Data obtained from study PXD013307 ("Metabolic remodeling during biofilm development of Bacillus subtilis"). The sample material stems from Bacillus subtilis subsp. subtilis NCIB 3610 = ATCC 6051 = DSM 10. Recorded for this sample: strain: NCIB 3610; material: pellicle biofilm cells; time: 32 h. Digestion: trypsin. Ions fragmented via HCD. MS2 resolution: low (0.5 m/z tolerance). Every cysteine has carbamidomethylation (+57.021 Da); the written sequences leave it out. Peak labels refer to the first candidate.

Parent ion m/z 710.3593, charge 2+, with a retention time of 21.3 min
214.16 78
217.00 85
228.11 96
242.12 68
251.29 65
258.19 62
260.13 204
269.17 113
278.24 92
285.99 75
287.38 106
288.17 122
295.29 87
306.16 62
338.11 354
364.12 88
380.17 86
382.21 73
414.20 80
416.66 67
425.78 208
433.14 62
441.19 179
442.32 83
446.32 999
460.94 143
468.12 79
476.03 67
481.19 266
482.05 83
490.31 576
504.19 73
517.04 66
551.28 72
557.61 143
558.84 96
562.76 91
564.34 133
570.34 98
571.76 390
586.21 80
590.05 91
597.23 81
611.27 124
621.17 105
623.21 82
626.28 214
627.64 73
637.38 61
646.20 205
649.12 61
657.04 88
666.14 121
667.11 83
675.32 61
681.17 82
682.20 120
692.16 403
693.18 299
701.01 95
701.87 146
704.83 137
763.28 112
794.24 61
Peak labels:
y2: 278.24
y3: 441.19
y4: 570.34
y5: 657.04
y6: 794.24
b3: 414.20
b5: 626.28
b6: 763.28
b8²⁺: 490.31
b9²⁺: 571.76
y2-H2O: 260.13
Call: RQELVHSEYMK (prob. 0.99)
Modified residues: none
Elemental formula: C61H98N18O19S
Mass error: +4.5 ppm
Bonds covered: 6 of 10
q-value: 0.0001
Protein match: Polyketide synthase PksL (pksL, Q05470)
Location: 152-162
Species: Bacillus subtilis
Measured neutral mass: 1418.704 Da
Order taken from the database: R1-E3, L4-V5, M10-K11